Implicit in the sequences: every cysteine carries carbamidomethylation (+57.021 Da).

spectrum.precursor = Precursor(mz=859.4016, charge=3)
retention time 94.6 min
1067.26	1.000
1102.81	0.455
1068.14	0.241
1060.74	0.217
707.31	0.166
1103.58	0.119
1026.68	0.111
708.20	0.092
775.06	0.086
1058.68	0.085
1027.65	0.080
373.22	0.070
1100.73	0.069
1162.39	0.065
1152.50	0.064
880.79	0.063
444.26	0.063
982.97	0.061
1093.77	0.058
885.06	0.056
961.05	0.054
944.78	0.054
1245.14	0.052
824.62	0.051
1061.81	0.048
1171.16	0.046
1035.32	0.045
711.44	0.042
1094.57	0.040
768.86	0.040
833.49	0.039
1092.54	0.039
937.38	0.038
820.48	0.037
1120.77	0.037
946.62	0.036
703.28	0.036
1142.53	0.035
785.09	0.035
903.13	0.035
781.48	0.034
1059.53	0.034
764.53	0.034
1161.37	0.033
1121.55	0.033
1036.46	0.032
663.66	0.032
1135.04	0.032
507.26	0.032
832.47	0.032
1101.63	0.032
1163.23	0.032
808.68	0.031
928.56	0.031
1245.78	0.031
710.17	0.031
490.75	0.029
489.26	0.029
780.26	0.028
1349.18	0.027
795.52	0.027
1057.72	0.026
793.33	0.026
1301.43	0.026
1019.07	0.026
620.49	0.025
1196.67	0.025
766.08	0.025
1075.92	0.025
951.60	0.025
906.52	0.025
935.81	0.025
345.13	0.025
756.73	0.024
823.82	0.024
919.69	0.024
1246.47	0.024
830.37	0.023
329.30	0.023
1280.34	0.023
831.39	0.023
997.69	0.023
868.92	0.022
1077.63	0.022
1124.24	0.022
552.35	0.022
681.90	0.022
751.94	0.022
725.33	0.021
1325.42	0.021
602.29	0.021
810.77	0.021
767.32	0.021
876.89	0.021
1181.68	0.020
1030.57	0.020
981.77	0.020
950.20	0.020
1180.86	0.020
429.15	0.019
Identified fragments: 373.22 = b3, 444.26 = b4, 507.26 = y4, 620.49 = y5, 1026.68 = b18-H2O++, 1067.26 = y18++, 1102.81 = y19++
Ranked matches:
#1 (+27.99)-MNVAPACLPERDWAESTLMTQK	0.85
Theoretical neutral mass: 2575.1869 Da
Precursor error: -1.5 ppm
Matched intensity: 31%
Bond coverage: 4 of 21
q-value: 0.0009
Neutral mass: 2575.183 Da

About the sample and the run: The material is from Homo sapiens. Cleaved with trypsin. Run on LTQ Orbitrap Elite, fragmented with CID. The fragment scans are low resolution (about ±0.5 m/z).